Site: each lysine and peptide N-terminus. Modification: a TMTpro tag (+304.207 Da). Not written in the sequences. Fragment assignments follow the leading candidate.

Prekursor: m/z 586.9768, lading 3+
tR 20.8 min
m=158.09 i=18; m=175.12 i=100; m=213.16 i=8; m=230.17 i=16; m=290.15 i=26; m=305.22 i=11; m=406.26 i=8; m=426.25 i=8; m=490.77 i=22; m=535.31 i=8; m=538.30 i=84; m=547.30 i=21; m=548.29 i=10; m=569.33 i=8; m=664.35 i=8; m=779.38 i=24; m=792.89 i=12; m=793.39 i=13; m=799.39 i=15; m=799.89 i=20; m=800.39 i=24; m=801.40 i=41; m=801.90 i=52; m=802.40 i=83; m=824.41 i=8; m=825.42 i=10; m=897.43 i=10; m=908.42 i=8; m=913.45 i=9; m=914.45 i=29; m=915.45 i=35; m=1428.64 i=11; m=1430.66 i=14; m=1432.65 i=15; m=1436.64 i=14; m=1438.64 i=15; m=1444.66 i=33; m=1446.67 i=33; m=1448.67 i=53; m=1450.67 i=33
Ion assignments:
m/z 175.12: y1 +R
m/z 290.15: y2 +D
m/z 426.25: y4^2+ +KE
m/z 490.77: y5^2+ +E
m/z 548.29: y6^2+ +D
m/z 406.26: b1 +T
m/z 535.31: b2 +E
m/z 664.35: b3 +E
m/z 779.38: b4 +D
m/z 908.42: b5 +E
m/z 158.09: y1-17
m/z 305.22: tag ion
Best candidate: TEEDEKEDR (very high)
Formula: C60[13C]14H121N15[15N]4O29 | Error: +8.9 ppm | Bonds covered: 7 of 8 | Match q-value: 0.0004 | Precursor neutral mass: 1757.909 Da | Residues the ladder does not order: K6-E7

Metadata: The biological material was derived from Mus musculus. Experimental condition: run type: fraction series; material: hippocampus; fraction: 7. The proteins underwent trypsin digestion. These are HCD spectra acquired on Orbitrap Exploris 480.